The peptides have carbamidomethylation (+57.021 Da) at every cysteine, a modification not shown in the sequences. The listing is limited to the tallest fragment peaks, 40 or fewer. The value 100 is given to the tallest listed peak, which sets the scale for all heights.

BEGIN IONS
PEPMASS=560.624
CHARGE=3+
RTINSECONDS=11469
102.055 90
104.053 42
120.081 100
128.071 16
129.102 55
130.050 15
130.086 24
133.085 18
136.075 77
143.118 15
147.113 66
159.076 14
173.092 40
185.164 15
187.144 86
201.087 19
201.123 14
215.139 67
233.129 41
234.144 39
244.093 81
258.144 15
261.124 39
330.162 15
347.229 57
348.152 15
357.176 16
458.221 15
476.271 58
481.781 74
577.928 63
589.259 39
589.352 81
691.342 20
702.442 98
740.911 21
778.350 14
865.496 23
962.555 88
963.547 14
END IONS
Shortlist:
1. TLDQMEPYLIELSK	confident
Elemental formula: C75H122N16O25S | Matched intensity: 76% | Bonds covered: 12 of 13 | From protein: Diphthine--ammonia ligase (DPH6, Q7L8W6) | Location: 179-192 | Protein's organism: Homo sapiens
Annotation:
102.055,imm E
104.053,imm M
129.102,y1-18
130.086,y1-17
136.075,imm Y
147.113,y1
187.144,a2
201.123,int LS
215.139,b2
233.129,int PY-28
234.144,y2
244.093,int DQ
261.124,int PY
330.162,b3
347.229,y3
357.176,int LDQ
458.221,b4
476.271,y4
481.781,y8^2
589.259,b5
589.352,y5
702.442,y6
865.496,y7
962.555,y8

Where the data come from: The sample derives from Homo sapiens. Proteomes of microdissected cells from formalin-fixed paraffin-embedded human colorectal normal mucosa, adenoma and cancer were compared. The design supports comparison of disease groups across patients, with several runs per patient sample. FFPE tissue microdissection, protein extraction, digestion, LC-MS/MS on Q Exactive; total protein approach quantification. Experimental condition: material: colorectal tissue, microdissected cells (FFPE); clinical group: cancer. Enzyme: trypsin. Fragmentation | HCD.